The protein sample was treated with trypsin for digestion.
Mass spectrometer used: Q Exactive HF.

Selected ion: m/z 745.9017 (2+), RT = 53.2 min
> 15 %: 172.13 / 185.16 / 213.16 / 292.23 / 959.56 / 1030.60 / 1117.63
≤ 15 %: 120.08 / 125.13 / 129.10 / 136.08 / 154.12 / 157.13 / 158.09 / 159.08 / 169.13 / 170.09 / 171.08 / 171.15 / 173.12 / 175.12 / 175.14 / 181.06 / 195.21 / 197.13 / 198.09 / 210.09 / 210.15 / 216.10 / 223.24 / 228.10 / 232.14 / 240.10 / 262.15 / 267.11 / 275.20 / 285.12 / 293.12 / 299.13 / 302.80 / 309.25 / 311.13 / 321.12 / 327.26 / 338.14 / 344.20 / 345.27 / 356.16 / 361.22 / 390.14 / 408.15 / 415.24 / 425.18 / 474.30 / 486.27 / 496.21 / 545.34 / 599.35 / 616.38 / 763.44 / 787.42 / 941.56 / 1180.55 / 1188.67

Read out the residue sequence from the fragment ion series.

The neutral mass of the precursor (m/z 745.9017, 2+) is 1489.789 Da.

y series from the C-terminal end, starting value H2O + H+ (19.018):
y1 175.12: +156.10 = R
y2 262.15: +87.03 = S
y3 361.22: +99.07 = V
y4 474.30: +113.08 = L/I
y5 545.34: +71.04 = A
y6 616.38: +71.04 = A
y7 763.44: +147.06 = F
y9 959.56: +196.12 = possibly P + V
y10 1030.60: +71.04 = A
y11 1117.63: +87.03 = S
y12 1188.67: +71.04 = A
The last y ion falls 302.13 short of MH+, which corresponds to residues not identified by this step

These singly charged ions give only part of the sequence: (302.13 Da)ASA(196.12 Da)FAALVSR. Any L could be I.

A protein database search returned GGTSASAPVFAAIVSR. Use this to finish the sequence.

302.13 Da is GGTS, whose residues add up to 302.123.
196.12 Da is PV, whose residues add up to 196.121.
Calculated mass 1489.789 Da; observed 1489.789 Da.

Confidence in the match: secure
Peak identities:
immonium F 120.08
y1-NH3 158.09
y1 175.12
b3-H2O 198.09
b3 216.10
y2 262.15
b4-H2O 285.12
internal-PVF 344.20
b5-H2O 356.16
y3 361.22
internal-APVF 415.24
y4 474.30
internal-PVFAA 486.27
y5 545.34
y6-NH3 599.35
y6 616.38
y7 763.44
y9-H2O 941.56
y9 959.56
y10 1030.60
y11 1117.63
y12 1188.67